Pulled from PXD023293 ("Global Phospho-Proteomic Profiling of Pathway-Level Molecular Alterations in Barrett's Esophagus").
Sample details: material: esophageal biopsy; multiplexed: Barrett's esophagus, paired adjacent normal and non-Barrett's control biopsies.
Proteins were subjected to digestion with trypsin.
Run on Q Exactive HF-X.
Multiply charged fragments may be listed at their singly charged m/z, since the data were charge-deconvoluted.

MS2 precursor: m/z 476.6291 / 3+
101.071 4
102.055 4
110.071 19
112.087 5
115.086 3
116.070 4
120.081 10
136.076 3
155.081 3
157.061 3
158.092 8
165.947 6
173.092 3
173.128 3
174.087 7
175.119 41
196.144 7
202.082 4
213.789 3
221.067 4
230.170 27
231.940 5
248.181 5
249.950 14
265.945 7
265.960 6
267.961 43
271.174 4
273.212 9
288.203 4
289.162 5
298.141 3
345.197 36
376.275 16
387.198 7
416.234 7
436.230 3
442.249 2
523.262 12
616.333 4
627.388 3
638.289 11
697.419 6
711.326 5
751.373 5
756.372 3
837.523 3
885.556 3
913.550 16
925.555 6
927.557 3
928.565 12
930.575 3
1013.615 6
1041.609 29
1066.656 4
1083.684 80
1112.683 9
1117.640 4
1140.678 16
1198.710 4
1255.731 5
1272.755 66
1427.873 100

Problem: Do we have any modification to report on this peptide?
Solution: Reportable modification: yes; a TMT 6/10/11-plex tag on the N-terminus and a TMT 6/10/11-plex tag on K4.

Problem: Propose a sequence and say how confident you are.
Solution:
1) (tmt)-DPNK(tmt)QVIR (prob. 0.99)

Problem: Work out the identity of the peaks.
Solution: 101.071 (imm Q), 112.087 (imm R-NH3), 158.092 (y1-NH3), 175.119 (y1), 230.170 (cleaved tag), 271.174 (y2-NH3), 288.203 (y2), 345.197 (b1), 442.249 (b2), 627.388 (b7^2), 697.419 (internal PNK(tmt)Q), 885.556 (a4), 913.550 (b4), 1013.615 (a5), 1041.609 (b5), 1066.656 (y7-NH3), 1083.684 (y7), 1112.683 (a6), 1140.678 (b6), 1427.873 (prec)